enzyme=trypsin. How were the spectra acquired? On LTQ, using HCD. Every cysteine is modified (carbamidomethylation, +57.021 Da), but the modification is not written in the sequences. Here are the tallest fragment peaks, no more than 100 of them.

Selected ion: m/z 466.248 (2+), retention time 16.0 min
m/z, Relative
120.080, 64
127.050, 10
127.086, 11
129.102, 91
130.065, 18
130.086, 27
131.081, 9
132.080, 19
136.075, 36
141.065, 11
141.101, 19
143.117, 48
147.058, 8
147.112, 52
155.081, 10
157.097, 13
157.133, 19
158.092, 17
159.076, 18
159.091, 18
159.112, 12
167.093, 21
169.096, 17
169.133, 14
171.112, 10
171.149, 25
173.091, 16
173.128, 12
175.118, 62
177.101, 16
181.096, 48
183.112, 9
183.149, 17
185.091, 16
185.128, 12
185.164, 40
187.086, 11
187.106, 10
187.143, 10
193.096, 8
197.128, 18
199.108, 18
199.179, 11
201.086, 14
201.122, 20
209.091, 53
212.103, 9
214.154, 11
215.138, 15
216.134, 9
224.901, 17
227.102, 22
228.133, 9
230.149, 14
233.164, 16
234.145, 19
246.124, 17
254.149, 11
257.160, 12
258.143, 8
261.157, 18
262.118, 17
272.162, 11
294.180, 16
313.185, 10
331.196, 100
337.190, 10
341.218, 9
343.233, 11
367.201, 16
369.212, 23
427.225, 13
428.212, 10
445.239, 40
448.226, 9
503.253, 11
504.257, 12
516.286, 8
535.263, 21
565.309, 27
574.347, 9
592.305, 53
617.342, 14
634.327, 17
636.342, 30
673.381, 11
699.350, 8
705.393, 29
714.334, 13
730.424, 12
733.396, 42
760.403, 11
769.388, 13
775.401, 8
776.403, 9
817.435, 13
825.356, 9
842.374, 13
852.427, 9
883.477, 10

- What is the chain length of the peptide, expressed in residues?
  The peptide is 8 residues long.

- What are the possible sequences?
  EPIFNPSK
ID confidence: 99%

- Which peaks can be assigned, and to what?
  120.080  immonium F
129.102  y1-H2O
130.086  y1-NH3
147.112  y1
199.108  a2
209.091  b2-H2O
216.134  y2-H2O
227.102  b2
234.145  y2
313.185  y3-H2O
331.196  y3
427.225  y4-H2O
428.212  y4-NH3
445.239  y4
592.305  y5
705.393  y6

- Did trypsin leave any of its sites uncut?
  Zero missed sites.

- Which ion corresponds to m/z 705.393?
  m/z 705.393 is identified as y6, representing the last 6 residues (IFNPSK), charge 1+.

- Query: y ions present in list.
  y1, y2, y3, y4, y5 and y6.